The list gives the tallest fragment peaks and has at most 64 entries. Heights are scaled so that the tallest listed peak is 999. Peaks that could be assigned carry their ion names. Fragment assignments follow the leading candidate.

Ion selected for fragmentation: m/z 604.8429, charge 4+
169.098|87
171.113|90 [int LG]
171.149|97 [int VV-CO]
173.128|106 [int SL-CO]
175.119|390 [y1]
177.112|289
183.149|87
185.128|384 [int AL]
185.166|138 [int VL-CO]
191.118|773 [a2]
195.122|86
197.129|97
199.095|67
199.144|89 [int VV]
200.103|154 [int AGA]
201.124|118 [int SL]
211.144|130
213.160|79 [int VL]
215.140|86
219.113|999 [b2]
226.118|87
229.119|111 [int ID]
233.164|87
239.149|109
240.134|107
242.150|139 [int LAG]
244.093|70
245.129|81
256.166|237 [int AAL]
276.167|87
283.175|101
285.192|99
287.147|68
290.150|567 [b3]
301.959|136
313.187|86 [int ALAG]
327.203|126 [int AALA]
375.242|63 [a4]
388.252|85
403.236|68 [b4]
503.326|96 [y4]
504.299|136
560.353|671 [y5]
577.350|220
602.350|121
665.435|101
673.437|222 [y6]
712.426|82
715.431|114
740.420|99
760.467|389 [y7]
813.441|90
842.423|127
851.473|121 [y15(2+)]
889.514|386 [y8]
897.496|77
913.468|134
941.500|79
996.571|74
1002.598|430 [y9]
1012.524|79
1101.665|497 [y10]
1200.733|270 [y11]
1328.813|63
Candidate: FAALAGAIDEEKVVLESLGSIKR, 99%
PTMs: none
Bond coverage: 13 of 22
Measured neutral mass: 2415.342 Da
Order not fixed by the main ion series: F1-A2, A5-I8, D9-K12, S20-K22

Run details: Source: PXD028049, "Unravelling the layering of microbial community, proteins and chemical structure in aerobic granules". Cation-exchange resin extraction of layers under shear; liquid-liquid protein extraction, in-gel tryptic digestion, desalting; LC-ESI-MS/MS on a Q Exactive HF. Peptides were produced with trypsin as the protease. Mass spectrometer used: Q Exactive HF.